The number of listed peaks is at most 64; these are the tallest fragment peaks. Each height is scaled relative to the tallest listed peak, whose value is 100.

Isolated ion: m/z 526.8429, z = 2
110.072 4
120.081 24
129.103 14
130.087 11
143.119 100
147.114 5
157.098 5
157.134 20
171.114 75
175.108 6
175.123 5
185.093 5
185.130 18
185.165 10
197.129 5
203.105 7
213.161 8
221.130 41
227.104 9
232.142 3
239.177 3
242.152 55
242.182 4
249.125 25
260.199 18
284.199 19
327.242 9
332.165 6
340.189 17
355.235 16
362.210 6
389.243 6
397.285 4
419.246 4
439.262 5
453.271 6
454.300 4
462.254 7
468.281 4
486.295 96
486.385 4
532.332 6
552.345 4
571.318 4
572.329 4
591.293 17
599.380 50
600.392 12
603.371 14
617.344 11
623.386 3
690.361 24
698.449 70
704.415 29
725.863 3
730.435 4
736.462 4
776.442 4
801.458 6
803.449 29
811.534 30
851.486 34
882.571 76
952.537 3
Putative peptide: AVALVLPELK
Confidence: 0.99
PTMs: none; Chemical formula: C50H89N11O13; Theoretical neutral mass: 1051.6641 Da; Precursor error: +6.8 ppm; Intensity explained: 66%; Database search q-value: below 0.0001; From protein: Glyceraldehyde-3-phosphate dehydrogenase (DEACI_2591, A0A8S0X5T8); Taxon: Acididesulfobacillus acetoxydans; Stretches of unproven order: A1-V2
Identified fragments:
  143.119 a2
  486.295 y4
  882.571 y8
  171.114 b2
  698.449 y6
  242.152 b3
  599.380 y5
  811.534 y7
  157.134 AL-CO internal
  284.199 VAL internal
  185.130 AL internal
  260.199 y2
  340.189 LPE internal
  355.235 b4
  129.103 y1-H2O
  130.087 y1-NH3
  185.165 LV-CO internal
  227.104 PE internal
  327.242 a4
  213.161 LV internal
  389.243 y3
  453.271 LPEL internal
  147.114 y1
  397.285 ALVL internal
  468.281 y4-H2O
  454.300 b5
Probable co-eluting peptide: TTFTALMLR (2+), giving b2 203.105, y3 419.246, y4 532.332, y5 603.371, y6 704.415, y7 851.486, y8 952.537

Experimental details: The biological source of the sample is Acididesulfobacillus acetoxydans. Sample details: strain: DSM 29876; material: cells; medium: anoxic basal medium with glycerol and yeast extract; time: mid-exponential phase; treatment: nitrate as electron acceptor (20 mM nitrate). Cleavage enzyme: trypsin. Instrument: Orbitrap Exploris 480 (fragmentation by HCD).